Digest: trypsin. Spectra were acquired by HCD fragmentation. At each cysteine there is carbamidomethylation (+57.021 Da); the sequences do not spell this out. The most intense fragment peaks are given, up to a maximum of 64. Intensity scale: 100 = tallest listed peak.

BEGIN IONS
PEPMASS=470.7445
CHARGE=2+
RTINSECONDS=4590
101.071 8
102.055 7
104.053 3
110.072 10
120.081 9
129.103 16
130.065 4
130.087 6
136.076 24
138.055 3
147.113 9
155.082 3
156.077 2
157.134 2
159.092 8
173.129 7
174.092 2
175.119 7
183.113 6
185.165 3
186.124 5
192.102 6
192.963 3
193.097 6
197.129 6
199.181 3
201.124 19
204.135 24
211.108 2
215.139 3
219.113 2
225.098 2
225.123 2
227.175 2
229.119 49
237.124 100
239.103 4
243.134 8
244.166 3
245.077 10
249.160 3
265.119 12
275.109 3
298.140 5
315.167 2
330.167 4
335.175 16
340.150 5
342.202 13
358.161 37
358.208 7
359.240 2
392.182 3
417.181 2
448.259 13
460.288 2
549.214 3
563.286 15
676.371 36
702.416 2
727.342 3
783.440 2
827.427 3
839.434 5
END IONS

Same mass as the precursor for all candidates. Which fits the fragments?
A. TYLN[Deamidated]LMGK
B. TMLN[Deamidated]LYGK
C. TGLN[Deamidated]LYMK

A - TYLN[Deamidated]LMGK. Matching b and y ions: 8 for A, 3 for B and 2 for C.

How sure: 99%
Annotated peaks:
147.113 y1
204.135 y2
335.175 y3
448.259 y4
563.286 y5
676.371 y6
839.434 y7
265.119 b2
129.103 y1-H2O
130.087 y1-NH3
186.124 y2-H2O
237.124 a2
201.124 internal-LN[Deamidated]-CO
229.119 internal-LN[Deamidated]
342.202 internal-LN[Deamidated]L
392.182 internal-YLN[Deamidated]
417.181 internal-N[Deamidated]LMG
104.053 M immonium
136.076 Y immonium